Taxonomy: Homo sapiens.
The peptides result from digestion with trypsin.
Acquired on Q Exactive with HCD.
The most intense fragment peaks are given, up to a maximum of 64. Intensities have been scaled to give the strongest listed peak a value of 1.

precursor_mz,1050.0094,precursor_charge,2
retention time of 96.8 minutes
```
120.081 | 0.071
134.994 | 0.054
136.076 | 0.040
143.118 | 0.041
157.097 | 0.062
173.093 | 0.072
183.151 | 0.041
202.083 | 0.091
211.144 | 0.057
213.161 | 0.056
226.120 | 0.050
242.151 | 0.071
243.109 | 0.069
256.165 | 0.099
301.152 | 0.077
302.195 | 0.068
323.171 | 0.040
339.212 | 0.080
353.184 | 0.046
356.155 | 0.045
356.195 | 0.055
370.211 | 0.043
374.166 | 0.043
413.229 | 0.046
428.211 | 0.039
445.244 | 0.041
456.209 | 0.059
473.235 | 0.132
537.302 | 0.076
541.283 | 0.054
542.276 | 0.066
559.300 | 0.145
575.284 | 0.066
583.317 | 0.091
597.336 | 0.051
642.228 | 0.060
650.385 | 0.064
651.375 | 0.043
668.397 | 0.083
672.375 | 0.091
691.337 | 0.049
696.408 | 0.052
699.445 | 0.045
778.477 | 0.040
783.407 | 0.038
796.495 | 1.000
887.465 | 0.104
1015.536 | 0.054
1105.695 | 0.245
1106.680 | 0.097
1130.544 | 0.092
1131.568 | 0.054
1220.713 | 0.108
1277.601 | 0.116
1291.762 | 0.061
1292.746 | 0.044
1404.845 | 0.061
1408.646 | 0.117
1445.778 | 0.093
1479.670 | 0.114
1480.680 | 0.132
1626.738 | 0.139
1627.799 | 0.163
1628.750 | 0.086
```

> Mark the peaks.
302.20,y2 +FK(+8)
559.30,y4 +QE
672.38,y5 +I
887.47,y7 +SQ
1015.54,y8 +Q
1130.54,y9 +D
1277.60,y10 +F
1408.65,y11 +M
173.09,b2 +AT
374.17,b4 +SN
473.24,b5 +V
691.34,b7 +FA
413.23,y3-H2O
541.28,y4-H2O
542.28,y4-NH3
783.41,y6-NH3
356.16,b4-H2O
456.21,b5-NH3
301.15,int SNV
120.08,Imm-F

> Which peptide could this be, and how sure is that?
ATSNVFAMFDQSQIQEFK(+8) (very strong)

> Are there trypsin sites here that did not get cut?
No.

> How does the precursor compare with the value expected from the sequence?
We calculate m/z 1050.0033, so the error is +5.8 ppm.

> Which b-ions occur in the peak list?
b2, b4, b5 and b7.

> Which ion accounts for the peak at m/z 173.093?
It is b2 at m/z 173.093: the first 2 residues (AT), charge 1+.